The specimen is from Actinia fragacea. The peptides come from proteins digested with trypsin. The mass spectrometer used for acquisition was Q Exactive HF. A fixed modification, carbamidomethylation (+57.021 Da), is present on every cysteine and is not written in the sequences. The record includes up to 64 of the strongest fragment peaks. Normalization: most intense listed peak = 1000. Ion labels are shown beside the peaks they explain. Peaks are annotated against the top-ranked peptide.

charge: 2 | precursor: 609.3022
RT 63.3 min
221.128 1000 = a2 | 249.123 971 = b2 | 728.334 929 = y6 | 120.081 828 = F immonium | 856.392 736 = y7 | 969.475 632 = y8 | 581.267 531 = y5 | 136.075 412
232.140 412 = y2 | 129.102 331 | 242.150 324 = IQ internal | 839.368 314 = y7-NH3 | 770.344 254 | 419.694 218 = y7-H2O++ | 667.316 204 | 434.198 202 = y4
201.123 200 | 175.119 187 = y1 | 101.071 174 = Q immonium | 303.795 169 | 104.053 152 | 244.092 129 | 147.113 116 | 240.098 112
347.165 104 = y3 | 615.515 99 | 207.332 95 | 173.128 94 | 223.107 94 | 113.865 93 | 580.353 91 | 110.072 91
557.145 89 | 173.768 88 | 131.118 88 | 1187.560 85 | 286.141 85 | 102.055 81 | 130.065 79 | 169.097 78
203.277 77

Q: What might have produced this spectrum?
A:
* TFIQFFSDGR | 99%

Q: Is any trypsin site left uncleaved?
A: None were missed.

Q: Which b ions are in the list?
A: b2.

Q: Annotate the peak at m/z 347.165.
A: m/z 347.165: y3, the last 3 residues (DGR), charge 1+.

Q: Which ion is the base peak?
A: The ion a2 accounts for m/z 221.128: the first 2 residues (TF), charge 1+, minus CO.